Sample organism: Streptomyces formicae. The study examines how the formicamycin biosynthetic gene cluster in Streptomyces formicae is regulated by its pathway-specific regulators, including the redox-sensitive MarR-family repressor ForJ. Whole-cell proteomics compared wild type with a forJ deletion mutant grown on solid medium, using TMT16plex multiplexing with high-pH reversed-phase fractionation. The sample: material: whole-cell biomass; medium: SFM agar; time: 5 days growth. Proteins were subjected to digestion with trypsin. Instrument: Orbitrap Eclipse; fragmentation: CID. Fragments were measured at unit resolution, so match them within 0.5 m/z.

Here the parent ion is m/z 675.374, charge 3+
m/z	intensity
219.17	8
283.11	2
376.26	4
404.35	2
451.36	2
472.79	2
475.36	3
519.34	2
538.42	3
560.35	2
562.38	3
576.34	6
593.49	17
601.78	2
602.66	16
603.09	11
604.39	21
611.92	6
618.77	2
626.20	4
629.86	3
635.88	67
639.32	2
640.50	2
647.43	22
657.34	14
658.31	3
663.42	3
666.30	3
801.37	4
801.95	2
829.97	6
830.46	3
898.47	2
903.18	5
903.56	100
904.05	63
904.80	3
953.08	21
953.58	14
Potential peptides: {"(+304.21)-ISDIATGLFLEHGFVT": "85%"}
Molecular formula: C88[13C]7H147N19[15N]2O27
Theoretical neutral mass: 2023.0951 Da
Matched intensity: 35%
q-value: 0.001
From protein: TetR-family transcriptional regulator (KY5_5501, A0A291QFN1)
Position in protein: 17-32
Taxon: Streptomyces formicae
Measured neutral mass: 2023.100 Da
Specificity: one end was not made by the enzyme
Order not shown by the fragments: I1-L8, L10-H12
Peaks accounted for: y2 at 219.17 | y8++ at 475.36 | b8++ at 538.42 | b9-H2O++ at 603.09 | b9++ at 611.92 | b12++ at 801.37 | b13++ at 829.97 | b14++ at 903.56 | b15++ at 953.08